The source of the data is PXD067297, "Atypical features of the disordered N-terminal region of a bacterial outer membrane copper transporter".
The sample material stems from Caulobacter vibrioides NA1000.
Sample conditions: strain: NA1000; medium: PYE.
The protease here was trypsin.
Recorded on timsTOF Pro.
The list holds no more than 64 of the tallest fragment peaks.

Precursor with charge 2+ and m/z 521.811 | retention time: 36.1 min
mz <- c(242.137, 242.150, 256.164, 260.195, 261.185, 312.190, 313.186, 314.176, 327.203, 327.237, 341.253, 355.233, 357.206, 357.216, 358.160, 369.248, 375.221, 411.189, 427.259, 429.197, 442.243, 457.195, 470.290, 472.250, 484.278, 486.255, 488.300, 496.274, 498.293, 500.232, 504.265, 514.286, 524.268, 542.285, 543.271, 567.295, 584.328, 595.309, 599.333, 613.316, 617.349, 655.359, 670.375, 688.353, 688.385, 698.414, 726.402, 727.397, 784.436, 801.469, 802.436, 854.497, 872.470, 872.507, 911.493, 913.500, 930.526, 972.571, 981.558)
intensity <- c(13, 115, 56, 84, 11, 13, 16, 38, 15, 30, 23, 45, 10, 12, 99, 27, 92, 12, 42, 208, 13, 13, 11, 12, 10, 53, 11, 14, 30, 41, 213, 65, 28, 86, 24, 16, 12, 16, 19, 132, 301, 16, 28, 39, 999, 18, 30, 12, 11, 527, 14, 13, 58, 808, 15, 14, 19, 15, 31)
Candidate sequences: {"AVAIAIEDIK": "99%"}
Modified residues: none | Formula: C47H83N11O15 | Calculated monoisotopic mass: 1041.6070 Da | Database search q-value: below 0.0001 | From protein: Chaperonin GroEL (groEL, B8H163) | Precursor neutral mass: 1041.607 Da | Order not fixed by the main ion series: A1-V2, I9-K10
Peak identities: y6+ 688.385, y8+ 872.507, y7+ 801.469, y5+ 617.349, y4+ 504.265, int. AIED 429.197, b3+ 242.150, int. IED 358.160, y3+ 375.221, y2+ 260.195, int. AIA 256.164, y4-H2O+ 486.255, b4+ 355.233, a4+ 327.237, y6-H2O+ 670.375, int. AIAI 369.248, y5-H2O+ 599.333, y8-H2O+ 854.497, y3-H2O+ 357.216, y7-NH3+ 784.436